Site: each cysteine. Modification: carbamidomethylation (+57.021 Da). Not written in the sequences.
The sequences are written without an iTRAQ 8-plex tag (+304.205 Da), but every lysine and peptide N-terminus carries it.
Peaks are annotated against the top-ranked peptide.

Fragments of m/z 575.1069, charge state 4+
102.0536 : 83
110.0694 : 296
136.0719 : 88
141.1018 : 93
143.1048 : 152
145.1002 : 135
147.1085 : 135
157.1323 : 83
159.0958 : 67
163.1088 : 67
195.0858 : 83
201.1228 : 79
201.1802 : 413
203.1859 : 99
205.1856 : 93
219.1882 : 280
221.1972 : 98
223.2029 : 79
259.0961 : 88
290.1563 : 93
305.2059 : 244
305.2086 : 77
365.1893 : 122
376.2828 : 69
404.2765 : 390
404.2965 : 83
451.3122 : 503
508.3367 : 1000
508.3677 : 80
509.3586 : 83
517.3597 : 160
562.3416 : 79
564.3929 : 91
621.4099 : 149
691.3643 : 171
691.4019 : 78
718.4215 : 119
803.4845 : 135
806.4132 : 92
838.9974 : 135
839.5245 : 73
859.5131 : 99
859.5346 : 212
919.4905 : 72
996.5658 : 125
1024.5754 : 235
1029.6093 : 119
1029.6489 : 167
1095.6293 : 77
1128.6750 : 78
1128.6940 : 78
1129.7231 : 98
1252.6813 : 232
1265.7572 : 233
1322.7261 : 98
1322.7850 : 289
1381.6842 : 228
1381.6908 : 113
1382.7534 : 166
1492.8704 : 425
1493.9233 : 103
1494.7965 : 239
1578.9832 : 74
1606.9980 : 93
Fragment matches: 451.3122 = y(1) | 508.3367 = y(2) | 621.4099 = y(3) | 404.2765 = b(1) | 517.3597 = b(2) | 859.5131 = b(6) | 1029.6093 = b(8) | 1128.6940 = b(9) | 1265.7572 = b(10) | 1322.7850 = b(11) | 718.4215 = b(12)++ | 1492.8704 = b(13) | 803.4845 = b(14)++ | 838.9974 = b(15)++ | 376.2828 = a(1) | 365.1893 = int(HGIG) | 110.0694 = immonium H | 305.2086 = cleaved tag
Best hit: VLGLGDLGVHGIGIAIGK (very strong)
PTMs: only the fixed ones | Matched intensity: 43% | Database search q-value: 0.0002

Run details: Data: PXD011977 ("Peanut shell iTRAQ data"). Species sampled: Arachis hypogaea. The digest was prepared with trypsin. What were the spectra measured on? TripleTOF 5600.